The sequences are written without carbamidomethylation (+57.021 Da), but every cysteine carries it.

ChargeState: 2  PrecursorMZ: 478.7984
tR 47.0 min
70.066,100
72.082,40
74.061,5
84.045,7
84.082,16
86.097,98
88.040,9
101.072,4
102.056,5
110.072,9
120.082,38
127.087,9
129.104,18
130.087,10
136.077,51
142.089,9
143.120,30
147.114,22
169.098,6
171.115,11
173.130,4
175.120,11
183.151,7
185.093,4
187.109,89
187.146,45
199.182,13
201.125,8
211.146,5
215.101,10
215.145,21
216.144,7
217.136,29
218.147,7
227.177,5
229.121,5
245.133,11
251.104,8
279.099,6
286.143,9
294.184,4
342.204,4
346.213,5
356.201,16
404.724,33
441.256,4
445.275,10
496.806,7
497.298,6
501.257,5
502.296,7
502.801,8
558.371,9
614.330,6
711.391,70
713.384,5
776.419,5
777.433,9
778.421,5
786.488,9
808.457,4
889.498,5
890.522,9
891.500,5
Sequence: GLDLIVQAK
Match probability: 95%
Alternatives: nothing close
Cleavages seen: 6 of 8
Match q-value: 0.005
From protein: Probable ATP-dependent RNA helicase DDX20 (DDX20, Q9UHI6)
Position in protein: 99-107
Observed mass: 955.582 Da
Stretches of unproven order: G1-L2, Q7-A8
Ion assignments:
86.097: Imm-L/I
72.082: Imm-V
143.120: a2
147.114: y1
129.104: y1-H2O
84.082: Imm-K-NH3
171.115: b2
445.275: y4
130.087: y1-NH3
286.143: b3
786.488: y7
88.040: Imm-D
558.371: y5
201.125: y2-NH3
84.045: Imm-Q-NH3
346.213: y3
101.072: Imm-Q
342.204: int. LDL

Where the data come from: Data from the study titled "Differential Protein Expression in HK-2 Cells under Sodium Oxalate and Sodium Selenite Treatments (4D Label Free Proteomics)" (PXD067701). The sample originates from Homo sapiens. Experimental condition: strain: HK-2; material: cells. The protease here was trypsin. Which instrument and fragmentation? Q Exactive and HCD.